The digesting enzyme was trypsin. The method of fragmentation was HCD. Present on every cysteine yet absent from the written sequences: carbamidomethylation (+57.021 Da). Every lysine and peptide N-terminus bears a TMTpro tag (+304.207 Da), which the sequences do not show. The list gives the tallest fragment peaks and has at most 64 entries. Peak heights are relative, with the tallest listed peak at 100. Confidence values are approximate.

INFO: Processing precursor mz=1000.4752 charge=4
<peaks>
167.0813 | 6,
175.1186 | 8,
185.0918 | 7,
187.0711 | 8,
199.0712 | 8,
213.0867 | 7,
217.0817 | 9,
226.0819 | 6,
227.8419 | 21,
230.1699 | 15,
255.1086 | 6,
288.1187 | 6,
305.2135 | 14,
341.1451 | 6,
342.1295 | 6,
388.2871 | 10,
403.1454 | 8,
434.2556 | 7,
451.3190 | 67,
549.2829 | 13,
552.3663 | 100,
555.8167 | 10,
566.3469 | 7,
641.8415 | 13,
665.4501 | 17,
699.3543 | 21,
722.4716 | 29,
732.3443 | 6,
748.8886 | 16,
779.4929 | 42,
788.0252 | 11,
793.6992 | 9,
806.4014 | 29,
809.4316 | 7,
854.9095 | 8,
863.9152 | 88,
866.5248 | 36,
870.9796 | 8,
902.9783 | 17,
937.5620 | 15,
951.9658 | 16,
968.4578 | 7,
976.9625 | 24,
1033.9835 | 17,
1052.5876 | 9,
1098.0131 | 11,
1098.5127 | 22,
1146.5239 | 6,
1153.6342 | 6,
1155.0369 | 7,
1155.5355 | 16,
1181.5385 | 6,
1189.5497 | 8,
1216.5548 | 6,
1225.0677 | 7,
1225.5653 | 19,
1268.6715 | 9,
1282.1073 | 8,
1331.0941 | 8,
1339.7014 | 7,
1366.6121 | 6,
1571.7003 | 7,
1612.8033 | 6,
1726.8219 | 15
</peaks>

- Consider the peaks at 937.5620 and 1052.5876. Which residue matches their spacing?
  The separation is 115.0256, consistent with aspartate (D) at residue mass 115.0269.

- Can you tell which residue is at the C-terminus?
  Residue: lysine (K).

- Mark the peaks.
  int. DP-CO: 185.0918
int. AD: 187.0711
int. DT-H2O: 199.0712
int. DP: 213.0867
int. DT: 217.0817
int. ADT: 288.1187
cleaved tag: 305.2135
int. PEN: 341.1451
int. DPE: 342.1295
int. ADTD: 403.1454
b1: 434.2556
y1: 451.3190
b2: 549.2829
y2: 552.3663
b4++: 555.8167
b6++: 641.8415
y3: 665.4501
b7++: 699.3543
y4: 722.4716
b8++: 748.8886
y5: 779.4929
b9++: 806.4014
b10-H2O++: 854.9095
b10++: 863.9152
y6: 866.5248
y7: 937.5620
b12-NH3++: 968.4578
b12++: 976.9625
b13++: 1033.9835
y8: 1052.5876
b14++: 1098.0131
b14++ 13C: 1098.5127
b15-NH3++: 1146.5239
y9: 1153.6342
b15++: 1155.0369
b15++ 13C: 1155.5355
b16-H3PO4++: 1189.5497
b17-H3PO4++: 1225.0677
b17-H3PO4++ 13C: 1225.5653
y10: 1268.6715
y11: 1339.7014
b10: 1726.8219

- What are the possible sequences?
  EDEKGDDVDDPENQNS(ph)ALADTDASGGLTK
Confidence: very high

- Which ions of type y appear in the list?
  y1, y2, y3, y4, y5, y6, y7, y8, y9, y10 and y11.